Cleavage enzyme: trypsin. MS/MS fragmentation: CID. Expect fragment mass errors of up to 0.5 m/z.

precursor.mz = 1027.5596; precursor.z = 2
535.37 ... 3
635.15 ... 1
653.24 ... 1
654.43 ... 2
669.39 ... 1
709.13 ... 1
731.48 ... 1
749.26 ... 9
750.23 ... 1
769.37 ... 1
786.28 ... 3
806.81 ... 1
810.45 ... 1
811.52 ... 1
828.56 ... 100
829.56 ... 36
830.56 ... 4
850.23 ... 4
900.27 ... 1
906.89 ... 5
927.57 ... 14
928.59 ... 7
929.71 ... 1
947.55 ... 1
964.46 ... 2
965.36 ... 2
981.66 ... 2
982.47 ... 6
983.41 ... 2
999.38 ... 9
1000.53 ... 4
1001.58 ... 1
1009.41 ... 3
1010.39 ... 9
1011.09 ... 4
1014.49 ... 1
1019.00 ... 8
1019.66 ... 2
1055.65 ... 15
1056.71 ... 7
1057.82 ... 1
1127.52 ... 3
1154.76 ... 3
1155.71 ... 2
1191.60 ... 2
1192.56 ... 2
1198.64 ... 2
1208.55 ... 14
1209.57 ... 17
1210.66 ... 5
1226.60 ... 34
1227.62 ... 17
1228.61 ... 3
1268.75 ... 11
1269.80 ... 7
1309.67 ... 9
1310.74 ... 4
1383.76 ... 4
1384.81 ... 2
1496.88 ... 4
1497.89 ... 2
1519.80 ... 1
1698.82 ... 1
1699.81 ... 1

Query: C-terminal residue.
Arginine (R)

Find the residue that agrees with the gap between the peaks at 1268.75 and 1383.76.
The two peaks differ by 115.01; this matches aspartate (D), residue mass 115.03.

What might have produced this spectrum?
- NQLSDLDNVKVPPVFAAAR | high

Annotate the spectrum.
y8 = 828.56 | y8 13C = 829.56 | b11 = 1226.60 | b11 13C = 1227.62 | b11-NH3 = 1209.57 | y10 = 1055.65 | y9 = 927.57 | b11-H2O = 1208.55 | y12 = 1268.75 | y14^2+ = 749.26 | b9 = 999.38 | y10 13C = 1056.71 | y9 13C = 928.59 | y12 13C = 1269.80 | b9-NH3 = 982.47 | b11-NH3 13C = 1210.66 | y16^2+ = 850.23 | y13 = 1383.76 | y14 = 1496.88 | b9 13C = 1000.53 | y11 = 1154.76 | b10 = 1127.52 | b7 = 786.28 | y5 = 535.37 | b9-NH3 13C = 983.41 | y13 13C = 1384.81 | y14 13C = 1497.89 | y11 13C = 1155.71 | b14 = 1519.80 | b7-NH3 = 769.37

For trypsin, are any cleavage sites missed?
Yes: after K10 (1 in all).

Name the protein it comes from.
Tektin (A0A8W8II07), residues 121 to 139; number of other genes with the same peptide: 4.